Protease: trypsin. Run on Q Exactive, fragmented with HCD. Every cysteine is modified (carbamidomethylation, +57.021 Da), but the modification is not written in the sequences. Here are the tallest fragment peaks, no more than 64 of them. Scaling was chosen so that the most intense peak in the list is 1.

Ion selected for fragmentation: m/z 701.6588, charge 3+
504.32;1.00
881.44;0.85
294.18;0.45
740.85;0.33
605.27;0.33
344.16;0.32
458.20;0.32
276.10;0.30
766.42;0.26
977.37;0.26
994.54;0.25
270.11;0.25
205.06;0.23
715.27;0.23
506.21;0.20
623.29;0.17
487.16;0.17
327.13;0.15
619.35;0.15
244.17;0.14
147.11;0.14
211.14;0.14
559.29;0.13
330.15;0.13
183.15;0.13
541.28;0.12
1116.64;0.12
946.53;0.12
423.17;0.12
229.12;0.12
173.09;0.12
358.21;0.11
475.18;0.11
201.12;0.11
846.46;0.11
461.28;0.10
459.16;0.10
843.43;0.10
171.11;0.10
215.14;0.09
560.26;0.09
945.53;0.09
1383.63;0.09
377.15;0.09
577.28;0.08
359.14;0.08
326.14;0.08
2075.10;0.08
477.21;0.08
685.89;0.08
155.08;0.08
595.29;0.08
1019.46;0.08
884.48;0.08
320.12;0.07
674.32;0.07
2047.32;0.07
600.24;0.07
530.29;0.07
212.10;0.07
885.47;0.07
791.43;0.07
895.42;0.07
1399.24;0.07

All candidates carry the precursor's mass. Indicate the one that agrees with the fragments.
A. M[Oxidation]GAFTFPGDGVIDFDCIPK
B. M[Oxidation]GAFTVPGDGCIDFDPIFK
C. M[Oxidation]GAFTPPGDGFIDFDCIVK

Answer: B
In terms of matched b and y ions, the counts are 5 for A, 13 for B and 4 for C.

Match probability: 0.99
Peak labels: 147.11 (y1), 294.18 (y2), 504.32 (y4), 619.35 (y5), 766.42 (y6), 881.44 (y7), 994.54 (y8), 1383.63 (y12), 740.85 (y13^2+), 205.06 (b2), 276.10 (b3), 423.17 (b4), 623.29 (b6), 212.10 (b3-CH4SO), 506.21 (b5-H2O), 559.29 (b6-CH4SO), 605.27 (b6-H2O), 155.08 (internal PG), 183.15 (internal PI-CO), 201.12 (internal TV), 211.14 (internal PI), 229.12 (internal ID), 270.11 (internal PGD), 327.13 (internal PGDG), 358.21 (internal PIF), 475.18 (internal DFDP), 487.16 (internal PGDGC), 600.24 (internal PGDGCI)